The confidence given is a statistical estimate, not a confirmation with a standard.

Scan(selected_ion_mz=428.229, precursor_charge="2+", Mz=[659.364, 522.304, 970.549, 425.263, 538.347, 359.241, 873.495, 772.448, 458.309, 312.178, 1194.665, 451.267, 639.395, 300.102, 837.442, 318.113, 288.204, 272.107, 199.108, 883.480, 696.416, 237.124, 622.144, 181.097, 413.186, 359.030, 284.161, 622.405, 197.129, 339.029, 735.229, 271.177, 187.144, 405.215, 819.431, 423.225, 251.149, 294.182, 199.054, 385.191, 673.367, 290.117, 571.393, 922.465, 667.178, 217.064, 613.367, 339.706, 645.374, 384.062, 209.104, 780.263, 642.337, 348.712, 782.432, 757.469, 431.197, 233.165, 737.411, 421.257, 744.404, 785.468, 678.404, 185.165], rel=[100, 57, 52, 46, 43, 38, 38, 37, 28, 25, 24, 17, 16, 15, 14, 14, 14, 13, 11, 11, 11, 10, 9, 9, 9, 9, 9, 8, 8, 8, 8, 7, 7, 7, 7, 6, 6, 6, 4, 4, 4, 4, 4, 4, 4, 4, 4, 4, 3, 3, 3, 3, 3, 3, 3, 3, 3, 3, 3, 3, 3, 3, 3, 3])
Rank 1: [Formyl]-MGTLLHR
Confidence in the match: 70%
Measured neutral mass: 854.443 Da
Identified fragments:
y3 425.26
y4 538.35
y2 312.18
y5 639.40
b3-H2O 300.10
b3 318.11
y6 696.42
b4-H2O 413.19
b2-H2O 199.05
a3 290.12
b2 217.06
y6-H2O(2+) 339.71
y6(2+) 348.71
b4 431.20
y6-H2O 678.40

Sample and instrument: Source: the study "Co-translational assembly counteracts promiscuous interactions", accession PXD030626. Species: Saccharomyces cerevisiae. Experimental condition: material: affinity pull-down eluate. The protein sample was treated with trypsin for digestion. Spectra from Orbitrap Fusion Lumos. Processing: isotope clusters collapsed and converted to charge 1; other peaks left as measured.